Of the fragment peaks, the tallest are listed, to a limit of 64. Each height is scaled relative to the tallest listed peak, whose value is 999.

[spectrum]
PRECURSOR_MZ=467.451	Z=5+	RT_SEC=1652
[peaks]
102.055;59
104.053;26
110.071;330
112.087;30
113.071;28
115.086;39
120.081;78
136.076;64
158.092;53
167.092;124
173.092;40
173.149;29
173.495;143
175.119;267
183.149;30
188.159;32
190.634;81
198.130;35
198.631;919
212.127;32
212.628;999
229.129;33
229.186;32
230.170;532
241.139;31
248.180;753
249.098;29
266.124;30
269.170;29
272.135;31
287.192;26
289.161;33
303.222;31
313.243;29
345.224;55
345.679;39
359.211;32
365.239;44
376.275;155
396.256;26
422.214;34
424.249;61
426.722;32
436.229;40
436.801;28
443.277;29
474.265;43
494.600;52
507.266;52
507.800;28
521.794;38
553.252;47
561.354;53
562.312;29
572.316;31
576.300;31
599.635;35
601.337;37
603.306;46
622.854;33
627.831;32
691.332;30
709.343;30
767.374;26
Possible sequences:
1. (tmt)-H(cam)IAEDSDRK(tmt)YEEVAR: 90%
Modified residues: a TMT 6/10/11-plex tag on the N-terminus, carbamidomethylation on H1 and a TMT 6/10/11-plex tag on K9
Calculated mass: 2332.2177 Da
Bonds covered: 8 of 14
Neutral mass: 2332.219 Da
Ion assignments: [(102.06, "Imm-E"), (110.07, "Imm-H"), (112.09, "Imm-R-NH3"), (136.08, "Imm-Y"), (158.09, "y1-NH3"), (175.12, "y1"), (212.63, "b1++"), (229.13, "y2-NH3"), (230.17, "intact tag"), (269.17, "b2++"), (345.22, "y3"), (396.26, "a1"), (424.25, "b1"), (426.72, "b5++"), (474.27, "y4"), (494.60, "y10+++"), (562.31, "y7++"), (599.64, "y13+++"), (603.31, "y5")]

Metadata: Organism: Sus scrofa domesticus. Experimental condition: strain: Large White; material: myocardial tissue. Enzyme: trypsin. Spectra were acquired by HCD fragmentation; the instrument was Orbitrap Fusion.